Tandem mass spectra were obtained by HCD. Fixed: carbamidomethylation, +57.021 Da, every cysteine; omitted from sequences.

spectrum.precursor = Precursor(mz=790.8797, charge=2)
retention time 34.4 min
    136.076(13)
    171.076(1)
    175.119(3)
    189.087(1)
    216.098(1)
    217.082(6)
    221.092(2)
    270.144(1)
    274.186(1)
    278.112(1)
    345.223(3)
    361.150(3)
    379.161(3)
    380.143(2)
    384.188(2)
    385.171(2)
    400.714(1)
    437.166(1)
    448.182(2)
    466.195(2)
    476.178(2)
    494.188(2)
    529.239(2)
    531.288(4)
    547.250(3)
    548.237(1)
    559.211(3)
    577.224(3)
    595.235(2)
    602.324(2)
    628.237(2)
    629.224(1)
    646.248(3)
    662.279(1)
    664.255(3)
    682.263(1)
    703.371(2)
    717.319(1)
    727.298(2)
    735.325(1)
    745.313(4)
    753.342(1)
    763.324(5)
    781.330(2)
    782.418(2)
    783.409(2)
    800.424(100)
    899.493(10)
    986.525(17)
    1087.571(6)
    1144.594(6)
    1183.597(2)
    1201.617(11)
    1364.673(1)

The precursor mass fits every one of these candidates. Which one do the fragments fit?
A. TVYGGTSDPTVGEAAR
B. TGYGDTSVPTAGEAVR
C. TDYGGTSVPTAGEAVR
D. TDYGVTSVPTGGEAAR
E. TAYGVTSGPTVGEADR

C - TDYGGTSVPTAGEAVR.

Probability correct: 99%
Ion assignments: 136.076 -> immonium Y, 175.119 -> y1, 189.087 -> a2, 216.098 -> internal-GGT, 217.082 -> b2, 221.092 -> internal-YG, 270.144 -> internal-PTA, 274.186 -> y2, 278.112 -> internal-YGG, 345.223 -> y3, 379.161 -> internal-YGGT, 380.143 -> b3, 400.714 -> y8 2+, 437.166 -> b4, 466.195 -> a5, 476.178 -> b5-H2O, 494.188 -> b5, 531.288 -> y5, 577.224 -> b6-H2O, 595.235 -> b6, 602.324 -> y6, 664.255 -> b7-H2O, 682.263 -> b7, 703.371 -> y7, 753.342 -> a8, 763.324 -> b8-H2O, 781.330 -> b8, 782.418 -> y8-H2O, 800.424 -> y8, 899.493 -> y9, 986.525 -> y10, 1087.571 -> y11, 1144.594 -> y12, 1183.597 -> y13-H2O, 1201.617 -> y13, 1364.673 -> y14